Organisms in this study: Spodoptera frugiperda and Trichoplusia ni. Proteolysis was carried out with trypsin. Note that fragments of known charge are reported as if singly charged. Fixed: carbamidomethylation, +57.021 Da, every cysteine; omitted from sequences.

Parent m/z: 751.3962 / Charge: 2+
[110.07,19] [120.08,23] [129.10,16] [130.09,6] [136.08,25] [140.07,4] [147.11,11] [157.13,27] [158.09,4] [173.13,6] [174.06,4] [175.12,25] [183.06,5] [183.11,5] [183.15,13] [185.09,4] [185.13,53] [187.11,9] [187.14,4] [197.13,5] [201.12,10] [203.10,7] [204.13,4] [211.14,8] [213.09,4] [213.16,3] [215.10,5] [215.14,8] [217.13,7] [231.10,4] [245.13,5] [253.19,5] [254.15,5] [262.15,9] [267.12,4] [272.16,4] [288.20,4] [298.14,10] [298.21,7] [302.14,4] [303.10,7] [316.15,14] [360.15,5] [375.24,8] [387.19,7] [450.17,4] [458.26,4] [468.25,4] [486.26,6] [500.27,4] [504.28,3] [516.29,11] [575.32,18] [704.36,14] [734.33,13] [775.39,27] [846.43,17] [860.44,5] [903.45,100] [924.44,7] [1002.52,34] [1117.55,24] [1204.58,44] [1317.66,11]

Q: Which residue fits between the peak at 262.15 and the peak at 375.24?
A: The spacing of 113.09 matches leucine or isoleucine (L/I), whose residue mass is 113.08.

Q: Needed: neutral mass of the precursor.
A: It is 1500.778 Da, since (m/z − 1.00728) × 2 gives that value.

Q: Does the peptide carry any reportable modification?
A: No modification to report.

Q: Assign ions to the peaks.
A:
y1 +R: 175.12
y2 +S: 262.15
y3 +I: 375.24
y4 +E: 504.28
y5 +A: 575.32
y6 +E: 704.36
y7 +A: 775.39
y8 +A: 846.43
y9 +G: 903.45
y10 +V: 1002.52
y11 +D: 1117.55
y12 +S: 1204.58
y13 +L: 1317.66
b2 +LA: 185.13
b3 +L: 298.21
b5 +SD: 500.27
y1-17: 158.09
y2-17: 245.13
a2: 157.13
LS-28 internal: 173.13
LS-18 internal: 183.11
DV-28 internal: 187.11
LS internal: 201.12
DV internal: 215.10
ALS internal: 272.16
LSD-18 internal: 298.14
SDV internal: 302.14
LSD internal: 316.15
ALSD internal: 387.19

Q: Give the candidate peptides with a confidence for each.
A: LALSDVGAAEAEISR
Confidence: confident, 99%

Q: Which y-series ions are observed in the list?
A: y1, y2, y3, y4, y5, y6, y7, y8, y9, y10, y11, y12 and y13.

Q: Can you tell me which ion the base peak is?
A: m/z 903.45, ion y9, the last 9 residues (GAAEAEISR), charge 1+.

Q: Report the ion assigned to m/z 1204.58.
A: The peak at m/z 1204.58 is the ion y12, which here means the last 12 residues (SDVGAAEAEISR), charge 1+.